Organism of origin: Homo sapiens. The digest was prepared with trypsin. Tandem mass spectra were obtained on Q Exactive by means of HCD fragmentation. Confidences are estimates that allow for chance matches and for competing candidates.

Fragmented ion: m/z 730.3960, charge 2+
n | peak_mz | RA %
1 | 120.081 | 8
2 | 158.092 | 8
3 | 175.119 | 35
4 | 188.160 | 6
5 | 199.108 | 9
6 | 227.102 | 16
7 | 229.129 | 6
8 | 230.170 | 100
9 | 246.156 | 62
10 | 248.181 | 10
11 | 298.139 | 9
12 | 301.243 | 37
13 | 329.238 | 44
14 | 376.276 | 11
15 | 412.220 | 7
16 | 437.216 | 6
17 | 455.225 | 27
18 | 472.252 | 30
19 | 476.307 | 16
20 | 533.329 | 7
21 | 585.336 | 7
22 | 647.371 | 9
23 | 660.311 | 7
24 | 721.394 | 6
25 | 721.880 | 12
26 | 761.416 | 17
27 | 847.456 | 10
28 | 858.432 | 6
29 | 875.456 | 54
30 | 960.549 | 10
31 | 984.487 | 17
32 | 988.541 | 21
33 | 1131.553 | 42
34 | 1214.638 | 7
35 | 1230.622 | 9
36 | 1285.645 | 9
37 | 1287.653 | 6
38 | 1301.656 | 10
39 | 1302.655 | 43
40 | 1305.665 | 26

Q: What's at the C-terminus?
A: R (arginine).

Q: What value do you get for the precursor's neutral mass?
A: 1458.777 Da = 2 × (m/z − 1.00728).

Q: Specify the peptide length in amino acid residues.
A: Number of residues: 11.

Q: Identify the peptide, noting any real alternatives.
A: (tmt)-VFGNNNIPEAR
Confidence: 0.99
Also possible: none found

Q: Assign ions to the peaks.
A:
230.170  cleaved tag
246.156  y2
875.456  b6
329.238  b1
1131.553  y10
301.243  a1
175.119  y1
472.252  y4
455.225  y4-NH3
988.541  b7
761.416  b5
984.487  y9
227.102  int PE
476.307  b2
721.880  precursor-NH3 2+
960.549  a7
647.371  b4
298.139  int PEA
199.108  int PE-CO
158.092  y1-NH3
120.081  immonium F
585.336  y5
533.329  b3
1214.638  b9
721.394  precursor-H2O 2+
229.129  y2-NH3
858.432  b6-NH3

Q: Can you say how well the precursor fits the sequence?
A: Theory gives m/z 730.3964; the error is then -0.5 ppm.